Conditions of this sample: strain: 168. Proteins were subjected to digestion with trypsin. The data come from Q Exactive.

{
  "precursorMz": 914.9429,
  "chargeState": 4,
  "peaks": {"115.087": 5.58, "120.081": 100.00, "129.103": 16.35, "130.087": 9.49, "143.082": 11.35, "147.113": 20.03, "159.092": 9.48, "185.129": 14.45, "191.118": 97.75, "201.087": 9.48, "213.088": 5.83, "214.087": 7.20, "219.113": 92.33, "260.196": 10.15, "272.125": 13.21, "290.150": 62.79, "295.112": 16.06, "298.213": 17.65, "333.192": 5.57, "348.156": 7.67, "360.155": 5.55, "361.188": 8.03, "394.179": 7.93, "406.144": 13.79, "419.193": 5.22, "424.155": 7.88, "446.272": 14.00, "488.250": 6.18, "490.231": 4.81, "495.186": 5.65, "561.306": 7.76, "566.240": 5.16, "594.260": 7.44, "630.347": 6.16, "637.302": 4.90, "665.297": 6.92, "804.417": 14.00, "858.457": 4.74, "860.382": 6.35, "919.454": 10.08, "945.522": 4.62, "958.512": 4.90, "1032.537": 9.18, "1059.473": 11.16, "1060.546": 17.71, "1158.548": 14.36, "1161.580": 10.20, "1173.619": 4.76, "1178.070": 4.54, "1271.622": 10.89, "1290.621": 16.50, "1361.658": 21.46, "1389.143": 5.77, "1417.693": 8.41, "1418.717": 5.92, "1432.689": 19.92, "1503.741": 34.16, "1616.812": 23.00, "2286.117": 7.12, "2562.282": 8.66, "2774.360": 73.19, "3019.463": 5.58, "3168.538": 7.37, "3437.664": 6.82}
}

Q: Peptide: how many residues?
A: The peptide is 32 residues long.

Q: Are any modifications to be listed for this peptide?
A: Yes. What should be reported: oxidation on M7.

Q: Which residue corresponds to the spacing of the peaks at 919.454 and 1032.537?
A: Taking the difference yields 113.083, in agreement with leucine or isoleucine (L/I), residue mass 113.084.

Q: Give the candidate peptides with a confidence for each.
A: AFAAEFM(+15.99)VPDFKQEDQAVIAAAEELDKDDWLK, probability 99%

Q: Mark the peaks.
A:
ion	m/z
immonium F	120.081
a2	191.118
b2	219.113
y24	2774.360
b3	290.150
y13	1503.741
y14	1616.812
y11	1361.658
y1	147.113
y12	1432.689
y10	1290.621
y1-H2O	129.103
FM(+15.99) internal	295.112
IA internal	185.129
y3	446.272
y6	804.417
EFM(+15.99)-H2O internal	406.144
AAE internal	272.125
AA internal	143.082
y9	1161.580
y2	260.196
y7	919.454
y1-NH3	130.087
immonium W	159.092
AE internal	201.087
y8	1032.537
y22	2562.282
b4	361.188
FM(+15.99)V internal	394.179
EFM(+15.99) internal	424.155
y4	561.306
AEF internal	348.156
PDFK internal	488.250
PD internal	213.088
AA-CO internal	115.087
a4	333.192
PDF internal	360.155
FAAE internal	419.193
b6	637.302
b5	490.231
y15^2	858.457

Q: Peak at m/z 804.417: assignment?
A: The signal at m/z 804.417 corresponds to y6, namely the last 6 residues (KDDWLK), charge 1+.